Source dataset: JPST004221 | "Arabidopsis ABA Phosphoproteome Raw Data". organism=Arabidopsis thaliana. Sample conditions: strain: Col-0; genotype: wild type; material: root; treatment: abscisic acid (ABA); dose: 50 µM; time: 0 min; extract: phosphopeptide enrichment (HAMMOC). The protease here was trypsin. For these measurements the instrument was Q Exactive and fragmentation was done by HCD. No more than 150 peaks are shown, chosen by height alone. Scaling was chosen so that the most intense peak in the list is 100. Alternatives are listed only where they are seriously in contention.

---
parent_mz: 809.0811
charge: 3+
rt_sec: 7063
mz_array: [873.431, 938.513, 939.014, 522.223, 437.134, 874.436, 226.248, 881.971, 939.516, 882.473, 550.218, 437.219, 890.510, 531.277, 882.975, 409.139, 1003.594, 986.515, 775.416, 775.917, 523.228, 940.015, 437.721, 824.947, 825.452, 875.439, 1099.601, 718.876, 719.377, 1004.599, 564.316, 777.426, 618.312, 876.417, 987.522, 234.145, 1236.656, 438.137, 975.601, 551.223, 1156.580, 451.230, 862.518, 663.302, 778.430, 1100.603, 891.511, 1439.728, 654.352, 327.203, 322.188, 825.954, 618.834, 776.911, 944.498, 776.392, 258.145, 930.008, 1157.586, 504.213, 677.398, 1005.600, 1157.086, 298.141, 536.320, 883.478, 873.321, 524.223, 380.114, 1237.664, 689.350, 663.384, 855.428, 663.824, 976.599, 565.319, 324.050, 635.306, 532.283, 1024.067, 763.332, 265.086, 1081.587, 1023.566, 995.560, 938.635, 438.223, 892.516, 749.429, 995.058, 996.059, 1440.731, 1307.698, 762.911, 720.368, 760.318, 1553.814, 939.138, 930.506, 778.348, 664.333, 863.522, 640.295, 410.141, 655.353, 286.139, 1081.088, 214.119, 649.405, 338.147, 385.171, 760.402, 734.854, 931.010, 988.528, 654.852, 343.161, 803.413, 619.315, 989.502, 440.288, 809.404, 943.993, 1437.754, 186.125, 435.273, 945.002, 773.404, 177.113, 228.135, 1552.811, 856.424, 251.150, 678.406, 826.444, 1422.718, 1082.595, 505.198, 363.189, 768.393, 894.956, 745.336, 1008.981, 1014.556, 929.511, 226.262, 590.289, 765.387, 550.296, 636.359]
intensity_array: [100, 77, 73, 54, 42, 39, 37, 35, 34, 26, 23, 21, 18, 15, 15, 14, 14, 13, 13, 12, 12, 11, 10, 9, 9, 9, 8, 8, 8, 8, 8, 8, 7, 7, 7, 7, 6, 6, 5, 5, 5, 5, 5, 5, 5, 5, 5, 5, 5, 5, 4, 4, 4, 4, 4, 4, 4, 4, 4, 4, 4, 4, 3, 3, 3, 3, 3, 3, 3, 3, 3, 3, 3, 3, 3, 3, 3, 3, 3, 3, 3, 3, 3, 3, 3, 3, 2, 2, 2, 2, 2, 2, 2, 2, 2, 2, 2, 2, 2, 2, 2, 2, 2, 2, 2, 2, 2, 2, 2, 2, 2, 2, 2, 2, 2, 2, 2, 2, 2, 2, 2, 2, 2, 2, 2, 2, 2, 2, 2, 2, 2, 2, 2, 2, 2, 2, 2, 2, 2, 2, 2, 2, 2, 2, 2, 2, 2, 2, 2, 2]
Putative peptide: IC(+47.98)DGILNVLEAHLIPSASPAESK (fairly confident)
Calculated monoisotopic mass: 2424.2206 Da | Error: +0.3 ppm | Backbone bonds with an ion: 20 of 22 | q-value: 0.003 | Residues whose order the peaks leave open: P19-A20, S22-K23
Annotated peaks: 186.125 = internal-NV-CO | 214.119 = internal-NV | 228.135 = internal-LN | 234.145 = y2 | 251.150 = internal-HL | 265.086 = b2 | 286.139 = internal-DGI | 298.141 = internal-PAE | 322.188 = internal-AHL | 324.050 = internal-C(+47.98)DG | 327.203 = internal-LNV | 338.147 = internal-EAH | 343.161 = internal-PSAS | 363.189 = y3 | 380.114 = b3 | 385.171 = internal-SPAE | 409.139 = a4 | 410.141 = a4 13C | 435.273 = internal-AHLI | 437.134 = b4 | 437.219 = y9 2+ | 437.721 = y9 2+ 13C | 438.137 = b4 13C | 438.223 = y9 2+ 13C2 | 440.288 = internal-ILNV | 451.230 = internal-LEAH | 522.223 = a5 | 523.228 = a5 13C | 531.277 = y5 | 532.283 = y5 13C | 550.218 = b5 | 550.296 = y11 2+ | 551.223 = b5 13C | 618.312 = y6 | 618.834 = y12 2+ | 619.315 = y6 13C | 635.306 = a6 | 654.352 = y13 2+ | 654.852 = y13 2+ 13C | 655.353 = y13 2+ 13C2 | 663.302 = b6 | 663.824 = b12 2+ | 689.350 = y7 | 718.876 = y14 2+ | 719.377 = y14 2+ 13C | 720.368 = b13 2+ | 760.318 = b7-NH3 | 768.393 = b14-NH3 2+ | 775.416 = y15 2+ | 775.917 = y15 2+ 13C | 776.392 = y8 | 776.911 = b14 2+ | 803.413 = prec-NH3 3+ | 824.947 = y16 2+ | 825.452 = y16 2+ 13C | 825.954 = y16 2+ 13C2 | 855.428 = y9-H2O | 856.424 = y9-H2O 13C | 873.431 = y9 | 874.436 = y9 13C | 875.439 = y9 13C2 | 876.417 = b8 | 881.971 = y17 2+ | 882.473 = y17 2+ 13C | 882.975 = y17 2+ 13C2 | 883.478 = y17 2+ 13C3 | 929.511 = y18-H2O 2+ | 930.008 = y18-NH3 2+ | 930.506 = y18-NH3 2+ 13C | 931.010 = y18-NH3 2+ 13C2 | 938.513 = y18 2+ | 939.014 = y18 2+ 13C | 939.516 = y18 2+ 13C2 | 940.015 = y18 2+ 13C3 | 986.515 = y10 | 987.522 = y10 13C | 988.528 = y10 13C2 | 989.502 = b9 | 995.058 = y19 2+ | 995.560 = y19 2+ 13C | 996.059 = y19 2+ 13C2 | 1014.556 = y20-H2O 2+ | 1023.566 = y20 2+ | 1024.067 = y20 2+ 13C | 1081.088 = y21 2+ | 1081.587 = y21 2+ 13C | 1099.601 = y11 | 1100.603 = y11 13C | 1156.580 = y22 2+ | 1157.086 = y22 2+ 13C | 1157.586 = y22 2+ 13C2 | 1236.656 = y12 | 1237.664 = y12 13C | 1307.698 = y13 | 1439.728 = b13 | 1440.731 = b13 13C | 1552.811 = b14 | 1553.814 = b14 13C